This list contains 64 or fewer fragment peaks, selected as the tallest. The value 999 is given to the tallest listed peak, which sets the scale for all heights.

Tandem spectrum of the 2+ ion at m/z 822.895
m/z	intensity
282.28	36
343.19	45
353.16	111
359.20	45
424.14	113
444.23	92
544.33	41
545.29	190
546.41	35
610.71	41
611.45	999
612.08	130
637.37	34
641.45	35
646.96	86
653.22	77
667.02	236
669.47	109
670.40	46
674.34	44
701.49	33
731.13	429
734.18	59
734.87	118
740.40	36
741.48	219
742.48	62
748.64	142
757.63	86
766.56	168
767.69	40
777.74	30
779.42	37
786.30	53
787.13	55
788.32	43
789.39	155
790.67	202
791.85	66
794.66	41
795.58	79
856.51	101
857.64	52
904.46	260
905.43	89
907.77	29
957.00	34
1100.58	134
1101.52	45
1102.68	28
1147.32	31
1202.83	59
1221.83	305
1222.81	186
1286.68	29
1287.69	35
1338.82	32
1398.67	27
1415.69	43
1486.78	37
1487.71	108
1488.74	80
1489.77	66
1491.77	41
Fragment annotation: 359.20 [b1], 545.29 [b3], 546.41 [b3 isotope], 667.02 [b8++], 670.40 [y3], 674.34 [b4], 741.48 [y4], 742.48 [y4 isotope], 748.64 [b9++], 789.39 [b5], 856.51 [y5], 857.64 [y5 isotope], 904.46 [b6], 905.43 [b6 isotope], 1100.58 [y7], 1101.52 [y7 isotope], 1286.68 [y9]
Sequence: (+229.16)-EADEDDAK(+229.16)YM (confident)
PTMs: a TMT 6/10/11-plex tag on the N-terminus and a TMT 6/10/11-plex tag on K8; Molecular formula: C64[13C]8H111N13[15N]2O26S; Backbone bonds with an ion: 8 of 9; Source protein: Uncharacterized protein (PECAL_1P04820, A0A8J2S5N3); Species: Pelagomonas calceolata

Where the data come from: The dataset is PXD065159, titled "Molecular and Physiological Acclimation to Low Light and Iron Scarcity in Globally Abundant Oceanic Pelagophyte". The specimen is from Pelagomonas calceolata. Recorded for this sample: strain: CCMP1756; material: cells; medium: Aquil synthetic seawater; mixed conditions: iron replete, deplete and resupply at high and low light, day and night, plus pooled reference; fraction: 4. Enzymatic digestion was performed using trypsin. These are CID spectra acquired on LTQ Orbitrap Velos. MS2 resolution: low (0.5 m/z tolerance).